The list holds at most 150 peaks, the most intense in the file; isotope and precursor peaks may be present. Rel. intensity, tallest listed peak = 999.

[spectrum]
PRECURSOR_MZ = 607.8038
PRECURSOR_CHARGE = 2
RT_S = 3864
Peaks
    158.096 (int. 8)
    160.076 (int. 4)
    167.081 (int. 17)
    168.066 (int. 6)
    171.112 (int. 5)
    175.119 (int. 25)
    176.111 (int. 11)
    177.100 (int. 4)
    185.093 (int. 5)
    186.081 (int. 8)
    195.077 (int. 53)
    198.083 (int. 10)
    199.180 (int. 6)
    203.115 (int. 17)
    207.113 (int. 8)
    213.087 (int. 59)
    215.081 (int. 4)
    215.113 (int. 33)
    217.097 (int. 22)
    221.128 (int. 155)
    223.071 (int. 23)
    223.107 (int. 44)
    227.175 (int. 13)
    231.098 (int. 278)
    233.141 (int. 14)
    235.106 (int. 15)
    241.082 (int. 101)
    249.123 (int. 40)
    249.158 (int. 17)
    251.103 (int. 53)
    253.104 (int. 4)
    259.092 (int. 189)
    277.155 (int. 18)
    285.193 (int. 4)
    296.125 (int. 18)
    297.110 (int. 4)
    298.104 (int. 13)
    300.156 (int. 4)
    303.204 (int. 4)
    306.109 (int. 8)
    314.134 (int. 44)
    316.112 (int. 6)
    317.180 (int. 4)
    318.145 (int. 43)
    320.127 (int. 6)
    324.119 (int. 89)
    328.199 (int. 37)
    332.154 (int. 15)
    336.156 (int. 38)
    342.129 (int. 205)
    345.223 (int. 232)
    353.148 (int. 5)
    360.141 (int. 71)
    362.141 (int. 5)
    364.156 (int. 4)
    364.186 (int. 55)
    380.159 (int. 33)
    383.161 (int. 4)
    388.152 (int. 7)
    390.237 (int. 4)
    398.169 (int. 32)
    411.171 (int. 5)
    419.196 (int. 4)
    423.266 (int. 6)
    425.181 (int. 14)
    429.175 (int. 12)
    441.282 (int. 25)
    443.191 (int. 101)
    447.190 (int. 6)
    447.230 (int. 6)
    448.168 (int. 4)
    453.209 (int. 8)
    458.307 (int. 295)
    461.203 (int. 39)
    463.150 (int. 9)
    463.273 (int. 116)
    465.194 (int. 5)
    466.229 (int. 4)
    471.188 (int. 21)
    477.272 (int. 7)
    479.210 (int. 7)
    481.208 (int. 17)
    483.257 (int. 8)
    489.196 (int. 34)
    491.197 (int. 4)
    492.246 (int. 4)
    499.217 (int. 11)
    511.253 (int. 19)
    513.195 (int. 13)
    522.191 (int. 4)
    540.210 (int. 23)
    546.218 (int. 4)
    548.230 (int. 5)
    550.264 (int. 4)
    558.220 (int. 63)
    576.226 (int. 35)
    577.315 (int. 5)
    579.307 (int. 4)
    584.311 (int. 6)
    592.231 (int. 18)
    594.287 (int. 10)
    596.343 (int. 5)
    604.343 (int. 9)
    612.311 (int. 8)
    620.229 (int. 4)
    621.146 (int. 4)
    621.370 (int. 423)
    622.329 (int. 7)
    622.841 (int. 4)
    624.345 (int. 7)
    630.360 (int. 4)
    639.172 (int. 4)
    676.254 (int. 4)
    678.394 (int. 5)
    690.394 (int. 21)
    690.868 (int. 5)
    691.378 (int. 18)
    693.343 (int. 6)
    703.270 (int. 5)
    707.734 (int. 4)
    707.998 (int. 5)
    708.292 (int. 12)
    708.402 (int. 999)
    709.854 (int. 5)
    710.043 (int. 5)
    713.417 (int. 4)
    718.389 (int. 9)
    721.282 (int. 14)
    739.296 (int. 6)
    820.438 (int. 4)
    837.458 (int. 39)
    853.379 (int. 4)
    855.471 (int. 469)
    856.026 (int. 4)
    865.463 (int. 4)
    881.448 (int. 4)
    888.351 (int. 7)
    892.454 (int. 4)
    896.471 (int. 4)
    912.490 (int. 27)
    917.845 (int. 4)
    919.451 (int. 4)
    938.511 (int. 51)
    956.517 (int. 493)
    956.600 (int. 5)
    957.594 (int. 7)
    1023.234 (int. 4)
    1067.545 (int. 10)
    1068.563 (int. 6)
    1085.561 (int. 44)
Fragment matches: 171.112 internal LG | 175.119 y1 | 199.180 internal LL-CO | 207.113 internal FS-CO | 215.113 y2-NH3 | 217.097 internal FS-H2O | 221.128 internal TF-CO | 223.107 internal SY-CO | 227.175 internal LL | 231.098 a2 | 235.106 internal FS | 241.082 b2-H2O | 249.123 internal TF | 249.158 internal YL-CO | 251.103 internal SY | 259.092 b2 | 277.155 internal YL | 318.145 internal TFS-H2O | 328.199 y3-NH3 | 336.156 internal TFS | 342.129 b3-H2O | 345.223 y3 | 360.141 b3 | 364.186 internal SYL | 380.159 internal FSY-H2O | 390.237 internal YLL | 398.169 internal FSY | 441.282 y4-NH3 | 458.307 y4 | 465.194 internal ETFS | 477.272 internal SYLL | 489.196 b4-H2O | 499.217 internal TFSY | 511.253 internal FSYL | 576.226 b5-H2O | 604.343 y5-NH3 | 621.370 y5 | 690.394 y6-H2O | 691.378 y6-NH3 | 708.402 y6 | 739.296 b6-H2O | 837.458 y7-H2O | 855.471 y7 | 938.511 y8-H2O | 956.517 y8 | 1067.545 y9-H2O | 1085.561 y9
Suggested sequence: EETFSYLLGR
Conf.: very strong
Elemental formula: C55H83N13O18; Monoisotopic mass: 1213.5979 Da; Precursor mass error: -4.0 ppm; Explained intensity: 79%; Bonds covered: 8 of 9; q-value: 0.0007; Protein: Arginase-1 (Arg1, P07824); Location: 213-222; Precursor neutral mass: 1213.593 Da; Residues whose order the peaks leave open: L8-G9

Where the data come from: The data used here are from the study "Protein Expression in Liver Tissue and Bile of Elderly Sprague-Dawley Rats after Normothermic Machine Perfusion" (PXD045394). Organism of origin: Rattus norvegicus. Recorded for this sample: strain: Sprague-Dawley; material: liver tissue. Enzymatic digestion was performed using trypsin. These spectra were measured on impact II.